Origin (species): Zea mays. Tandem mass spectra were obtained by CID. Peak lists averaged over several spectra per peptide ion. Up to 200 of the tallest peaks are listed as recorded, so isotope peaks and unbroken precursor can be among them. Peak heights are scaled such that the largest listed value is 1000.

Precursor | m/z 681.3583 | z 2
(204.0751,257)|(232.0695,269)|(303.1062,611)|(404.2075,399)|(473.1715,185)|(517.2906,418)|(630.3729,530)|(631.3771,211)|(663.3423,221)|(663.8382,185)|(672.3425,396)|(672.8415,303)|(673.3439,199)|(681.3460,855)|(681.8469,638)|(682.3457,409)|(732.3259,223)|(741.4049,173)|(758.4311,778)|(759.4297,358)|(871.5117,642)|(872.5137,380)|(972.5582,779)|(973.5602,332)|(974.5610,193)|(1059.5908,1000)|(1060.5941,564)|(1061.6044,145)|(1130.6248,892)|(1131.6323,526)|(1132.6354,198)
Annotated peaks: 404.2075 is y4 | 517.2906 is y5 +L | 630.3729 is y6 +I | 758.4311 is y7 +Q | 871.5117 is y8 +L | 972.5582 is y9 +T | 1059.5908 is y10 +S | 1130.6248 is y11 +A | 232.0695 is b2 +C[Carbamidomethyl]A | 303.1062 is b3 +A | 732.3259 is b7 | 741.4049 is y7-NH3 | 473.1715 is b5-H2O | 204.0751 is a2 | 672.3425 is parent-H2O²⁺ | 681.3460 is parent²⁺ | 631.3771 is y6 13C | 672.8415 is parent-H2O²⁺ 13C | 673.3439 is parent-H2O²⁺ 13C2 | 681.8469 is parent²⁺ 13C | 682.3457 is parent²⁺ 13C2 | 759.4297 is y7 13C | 872.5137 is y8 13C | 973.5602 is y9 13C | 974.5610 is y9 13C2 | 1060.5941 is y10 13C | 1061.6044 is y10 13C2 | 1131.6323 is y11 13C | 1132.6354 is y11 13C2
Matches:
1. C[Carbamidomethyl]AASTLQILGAEK, probability 99%
Modifications: carbamidomethylation on C1
Chemical formula: C57H100N16O20S
Matched intensity: 97%
Cleavages seen: 8 of 12